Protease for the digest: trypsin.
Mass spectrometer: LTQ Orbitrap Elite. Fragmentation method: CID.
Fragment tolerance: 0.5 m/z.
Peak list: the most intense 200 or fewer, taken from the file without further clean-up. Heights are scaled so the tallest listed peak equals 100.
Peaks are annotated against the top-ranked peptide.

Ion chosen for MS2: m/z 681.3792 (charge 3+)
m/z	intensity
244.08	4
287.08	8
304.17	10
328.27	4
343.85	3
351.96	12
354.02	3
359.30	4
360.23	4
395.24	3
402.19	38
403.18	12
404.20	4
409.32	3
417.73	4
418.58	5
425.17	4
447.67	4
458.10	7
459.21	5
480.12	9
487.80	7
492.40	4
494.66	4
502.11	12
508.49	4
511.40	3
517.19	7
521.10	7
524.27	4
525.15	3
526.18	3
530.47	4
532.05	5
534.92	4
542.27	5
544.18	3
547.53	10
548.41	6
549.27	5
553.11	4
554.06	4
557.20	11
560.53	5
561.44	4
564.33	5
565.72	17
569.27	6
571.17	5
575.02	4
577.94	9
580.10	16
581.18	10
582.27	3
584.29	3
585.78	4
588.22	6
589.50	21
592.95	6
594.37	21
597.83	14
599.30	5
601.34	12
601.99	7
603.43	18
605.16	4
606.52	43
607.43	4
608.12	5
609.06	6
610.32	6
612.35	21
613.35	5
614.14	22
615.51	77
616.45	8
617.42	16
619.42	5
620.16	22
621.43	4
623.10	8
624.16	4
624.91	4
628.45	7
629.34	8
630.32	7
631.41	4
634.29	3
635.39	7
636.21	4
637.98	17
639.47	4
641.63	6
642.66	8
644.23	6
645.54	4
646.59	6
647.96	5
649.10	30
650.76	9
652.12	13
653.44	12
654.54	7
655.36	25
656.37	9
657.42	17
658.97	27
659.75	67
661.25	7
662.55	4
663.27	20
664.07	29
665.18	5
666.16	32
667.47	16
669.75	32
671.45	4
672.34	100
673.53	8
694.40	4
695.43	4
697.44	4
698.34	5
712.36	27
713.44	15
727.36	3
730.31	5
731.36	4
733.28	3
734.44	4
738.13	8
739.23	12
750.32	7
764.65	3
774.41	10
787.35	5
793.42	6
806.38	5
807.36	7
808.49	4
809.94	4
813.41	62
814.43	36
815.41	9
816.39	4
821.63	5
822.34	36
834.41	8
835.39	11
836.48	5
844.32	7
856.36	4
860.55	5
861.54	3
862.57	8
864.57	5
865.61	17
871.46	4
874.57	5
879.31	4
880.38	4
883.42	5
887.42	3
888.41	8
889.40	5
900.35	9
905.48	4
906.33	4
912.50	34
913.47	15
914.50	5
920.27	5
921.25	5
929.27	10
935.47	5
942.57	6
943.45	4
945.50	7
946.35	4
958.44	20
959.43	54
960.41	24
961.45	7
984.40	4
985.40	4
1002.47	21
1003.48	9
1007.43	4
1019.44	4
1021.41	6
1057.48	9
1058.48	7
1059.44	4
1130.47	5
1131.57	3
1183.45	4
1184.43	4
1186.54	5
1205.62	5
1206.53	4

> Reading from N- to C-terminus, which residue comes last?
R (arginine).

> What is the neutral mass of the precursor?
That works out to 2041.116 Da: (m/z − 1.00728) × 3.

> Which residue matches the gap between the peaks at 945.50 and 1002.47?
The two peaks differ by 56.97; this matches glycine (G), residue mass 57.02.

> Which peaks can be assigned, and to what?
| m/z | ion |
|---|---|
| 244.08 | b2 |
| 565.72 | b12 2+ |
| 577.94 | y12 2+ |
| 601.34 | a6 |
| 606.52 | b13-H2O 2+ |
| 615.51 | b13 2+ |
| 629.34 | b6 |
| 655.36 | y6 |
| 656.37 | y6 M+1 |
| 666.16 | b14 2+ |
| 712.36 | y7 |
| 713.44 | y7 M+1 |
| 787.35 | b8 |
| 813.41 | y8 |
| 814.43 | y8 M+1 |
| 888.41 | b9 |
| 889.40 | b9 M+1 |
| 912.50 | y9 |
| 913.47 | y9 M+1 |
| 945.50 | b10 |
| 946.35 | b10 M+1 |
| 1002.47 | b11 |
| 1003.48 | b11 M+1 |

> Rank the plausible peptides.
SRITGNTGTGGKVTGPVNLGR
How sure: 0.99

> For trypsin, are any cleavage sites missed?
The enzyme failed to cut after R2 and K12, giving a count of 2.

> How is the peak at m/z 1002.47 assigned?
The signal at m/z 1002.47 corresponds to b11, namely the first 11 residues (SRITGNTGTGG), charge 1+.